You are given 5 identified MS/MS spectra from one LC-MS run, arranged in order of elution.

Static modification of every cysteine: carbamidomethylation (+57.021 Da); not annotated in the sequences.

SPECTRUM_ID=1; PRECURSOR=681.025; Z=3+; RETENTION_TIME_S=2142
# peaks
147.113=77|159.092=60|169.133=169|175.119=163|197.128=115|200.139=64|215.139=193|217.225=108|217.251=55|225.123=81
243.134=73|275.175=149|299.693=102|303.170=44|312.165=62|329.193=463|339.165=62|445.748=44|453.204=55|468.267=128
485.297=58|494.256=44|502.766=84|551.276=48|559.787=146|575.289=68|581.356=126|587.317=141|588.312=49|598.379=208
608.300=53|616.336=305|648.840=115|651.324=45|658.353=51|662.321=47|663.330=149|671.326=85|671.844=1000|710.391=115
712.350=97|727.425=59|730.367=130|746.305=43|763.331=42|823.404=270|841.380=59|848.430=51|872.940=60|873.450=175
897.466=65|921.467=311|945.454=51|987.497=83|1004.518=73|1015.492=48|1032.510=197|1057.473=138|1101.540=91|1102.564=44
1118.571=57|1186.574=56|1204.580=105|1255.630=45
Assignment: AKPVWYAGRDPAAAPATGNK (very strong)
Share of listed intensity explained: 20%; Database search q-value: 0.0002; Residues the ladder does not order: A1-K2, A7-G8, R9-D10, P11-A13, P15-N19
Annotated peaks: 921.467 [y18^2+]; 823.404 [y16^2+]; 873.450 [b8]; 587.317 [y6]; 730.367 [y15^2+]; 648.840 [y14^2+]; 147.113 [y1]; 897.466 [y10]; 200.139 [b2]; 872.940 [y17^2+]; 159.092 [immonium W]; 658.353 [y7]

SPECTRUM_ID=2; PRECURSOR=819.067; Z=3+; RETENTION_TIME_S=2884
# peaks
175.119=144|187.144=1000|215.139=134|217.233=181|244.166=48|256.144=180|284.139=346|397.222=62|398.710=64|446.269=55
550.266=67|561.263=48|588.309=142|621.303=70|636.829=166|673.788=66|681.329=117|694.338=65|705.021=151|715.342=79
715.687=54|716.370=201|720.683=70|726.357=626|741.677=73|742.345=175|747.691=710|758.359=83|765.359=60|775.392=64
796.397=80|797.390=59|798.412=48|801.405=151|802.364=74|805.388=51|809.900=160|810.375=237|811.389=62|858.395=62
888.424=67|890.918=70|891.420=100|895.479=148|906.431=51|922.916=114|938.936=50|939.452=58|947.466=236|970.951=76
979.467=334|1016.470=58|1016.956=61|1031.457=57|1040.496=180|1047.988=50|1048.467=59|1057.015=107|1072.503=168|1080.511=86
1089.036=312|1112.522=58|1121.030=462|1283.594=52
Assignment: TIPWLENRVPENTM[+15.9949]HAM[+15.9949]QQK (strong)
Share of listed intensity explained: 48%; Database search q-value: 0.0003; Residues the ladder does not order: T1-I2, N7-V9, P10-M14, M17-K20
Annotated peaks: 187.144 [a2]; 747.691 [y18^3+]; 1121.030 [y18^2+]; 979.467 [y16^2+]; 1089.036 [y18-CH4SO^2+]; 947.466 [y16-CH4SO^2+]; 716.370 [b12-H2O^2+]; 1072.503 [y17^2+]; 215.139 [b2]; 922.916 [y15^2+]; 891.420 [y15-CH4SO^2+ isotope]; 758.359 [y6]; 715.342 [y17^3+]; 970.951 [y16-NH3^2+]; 621.303 [y5]; 890.918 [y15-CH4SO^2+]; 550.266 [y4]; 673.788 [y11^2+]; 397.222 [int. IPW]; 858.395 [y14^2+]; 1112.522 [y18-NH3^2+]

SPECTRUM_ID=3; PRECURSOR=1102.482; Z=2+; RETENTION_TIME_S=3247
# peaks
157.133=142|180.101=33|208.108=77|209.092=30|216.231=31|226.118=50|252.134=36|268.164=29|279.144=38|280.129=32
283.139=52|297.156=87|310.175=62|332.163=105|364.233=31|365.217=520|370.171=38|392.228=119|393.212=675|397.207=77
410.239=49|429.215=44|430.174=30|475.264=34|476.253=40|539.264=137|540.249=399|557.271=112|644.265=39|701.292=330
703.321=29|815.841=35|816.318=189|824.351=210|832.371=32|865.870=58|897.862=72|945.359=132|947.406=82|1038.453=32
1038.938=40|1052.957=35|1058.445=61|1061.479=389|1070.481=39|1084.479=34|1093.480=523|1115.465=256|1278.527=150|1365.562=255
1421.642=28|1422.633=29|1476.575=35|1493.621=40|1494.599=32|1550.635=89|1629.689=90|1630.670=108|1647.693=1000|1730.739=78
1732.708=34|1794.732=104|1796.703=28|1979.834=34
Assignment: QPAIM[+15.9949]PGQSYGLEDGSCSYK (very strong)
Share of listed intensity explained: 78%; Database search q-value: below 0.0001; Residues the ladder does not order: S16-C17, Y19-K20
Annotated peaks: 1647.693 [y15]; 393.212 [b4-NH3]; 1093.480 [prec-H2O^2+]; 540.249 [b5-NH3]; 701.292 [y6]; 1115.465 [y10]; 1365.562 [y12]; 824.351 [y15^2+]; 816.318 [y7]; 1278.527 [y11]; 539.264 [b5-H2O]; 945.359 [y8]; 392.228 [b4-H2O]; 557.271 [b5]; 1630.670 [y15-NH3]; 332.163 [int. AIM[+15.9949]]; 1794.732 [y16]; 1629.689 [y15-H2O]; 1550.635 [y14]; 297.156 [b3]; 1730.739 [y16-CH4SO]; 208.108 [b2-H2O]; 397.207 [y3]; 897.862 [y16^2+]; 310.175 [y2]; 1058.445 [y9]; 865.870 [y16-CH4SO^2+]; 283.139 [int. PGQ]; 226.118 [b2]; 410.239 [b4]; 429.215 [int. PAIM[+15.9949]]; 1493.621 [y13]; 644.265 [y5]; 1070.481 [prec-CH4SO^2+]; 370.171 [int. PGQS]; 279.144 [b3-H2O]; 1476.575 [y13-NH3]; 815.841 [y15-NH3^2+]; 280.129 [b3-NH3]; 1038.453 [y19^2+]; 430.174 [int. M[+15.9949]PGQ]; 209.092 [b2-NH3]

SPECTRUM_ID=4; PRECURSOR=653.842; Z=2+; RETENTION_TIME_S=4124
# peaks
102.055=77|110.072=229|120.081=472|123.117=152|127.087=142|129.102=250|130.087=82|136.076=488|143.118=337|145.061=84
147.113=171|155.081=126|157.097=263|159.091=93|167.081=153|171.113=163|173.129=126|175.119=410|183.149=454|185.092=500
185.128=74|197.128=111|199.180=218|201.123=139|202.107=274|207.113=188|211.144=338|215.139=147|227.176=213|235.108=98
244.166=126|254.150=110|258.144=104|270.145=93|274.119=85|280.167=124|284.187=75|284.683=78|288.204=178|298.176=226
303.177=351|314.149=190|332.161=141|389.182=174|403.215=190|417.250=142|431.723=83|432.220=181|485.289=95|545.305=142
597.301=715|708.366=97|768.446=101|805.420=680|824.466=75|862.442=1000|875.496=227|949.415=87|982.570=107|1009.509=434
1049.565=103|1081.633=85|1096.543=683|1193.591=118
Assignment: LPSFGPYLEQR (very strong)
Share of listed intensity explained: 66%; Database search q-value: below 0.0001; Residues the ladder does not order: none
Annotated peaks: 862.442 [y7]; 597.301 [y10^2+]; 1096.543 [y9]; 805.420 [y6]; 185.092 [int. PS]; 136.076 [immonium Y]; 120.081 [immonium F]; 183.149 [a2]; 1009.509 [y8]; 175.119 [y1]; 303.177 [y2]; 211.144 [b2]; 157.097 [int. PS-CO]; 298.176 [b3]; 314.149 [int. PSF-H2O]; 403.215 [y6^2+]; 207.113 [int. SF-CO]; 432.220 [y3]; 389.182 [int. PSFG]; 167.081 [int. PS-H2O]; 127.087 [int. GP-CO]; 545.305 [y4]; 332.161 [int. PSF]; 155.081 [int. GP]; 280.167 [b3-H2O]; 1193.591 [y10]; 235.108 [int. SF]; 708.366 [y5]; 431.723 [y7^2+]; 102.055 [immonium E]

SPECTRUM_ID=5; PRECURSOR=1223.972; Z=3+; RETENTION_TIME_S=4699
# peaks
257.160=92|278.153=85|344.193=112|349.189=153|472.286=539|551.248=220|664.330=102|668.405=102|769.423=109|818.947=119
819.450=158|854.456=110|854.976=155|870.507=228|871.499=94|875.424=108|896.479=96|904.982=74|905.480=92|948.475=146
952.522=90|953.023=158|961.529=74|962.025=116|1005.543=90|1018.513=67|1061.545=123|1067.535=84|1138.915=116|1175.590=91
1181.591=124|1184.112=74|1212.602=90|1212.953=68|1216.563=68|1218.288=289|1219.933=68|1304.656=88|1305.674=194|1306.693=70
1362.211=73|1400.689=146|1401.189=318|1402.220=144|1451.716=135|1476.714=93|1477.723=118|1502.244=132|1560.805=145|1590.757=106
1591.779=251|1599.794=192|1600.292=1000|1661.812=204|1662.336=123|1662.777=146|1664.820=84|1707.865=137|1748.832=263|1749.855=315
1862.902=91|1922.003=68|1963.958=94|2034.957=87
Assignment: KQSKPVTTPEEIAQVATISANGDKDIGNIISDAMK (very strong)
Share of listed intensity explained: 51%; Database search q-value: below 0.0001; Residues the ladder does not order: K1-Q2, P5-V6, P9-Q14, G22-D25, G27-I29, S31-D32, M34-K35
Annotated peaks: 472.286 [b4]; 1401.189 [y27^2+ isotope]; 1218.288 [prec-NH3^3+]; 1748.832 [y17]; 870.507 [b8]; 551.248 [y5]; 1661.812 [y16]; 1599.794 [y31^2+]; 953.023 [b18-NH3^2+]; 819.450 [b15^2+ isotope]; 349.189 [y3]; 1400.689 [y27^2+]; 948.475 [y9]; 1061.545 [y10]; 818.947 [b15^2+]; 1477.723 [y14 isotope]; 962.025 [b18^2+ isotope]; 344.193 [b3]; 854.456 [b16^2+]; 769.423 [b14^2+]; 1590.757 [y15]; 668.405 [b6]; 664.330 [y6]; 896.479 [b17-NH3^2+]; 1476.714 [y14]; 905.480 [b17^2+ isotope]; 257.160 [b2]; 952.522 [b18-H2O^2+]; 278.153 [y2]; 904.982 [b17^2+]; 961.529 [b18^2+]

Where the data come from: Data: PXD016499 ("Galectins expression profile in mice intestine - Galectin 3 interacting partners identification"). The sample was taken from Mus musculus. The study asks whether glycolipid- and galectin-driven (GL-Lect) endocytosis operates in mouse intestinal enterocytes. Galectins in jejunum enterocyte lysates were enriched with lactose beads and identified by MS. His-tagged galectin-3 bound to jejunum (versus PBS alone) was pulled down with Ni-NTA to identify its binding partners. Recorded for this sample: strain: C57BL/6; material: jejunum enterocytes. The proteins underwent trypsin digestion. Peptides were fragmented with HCD.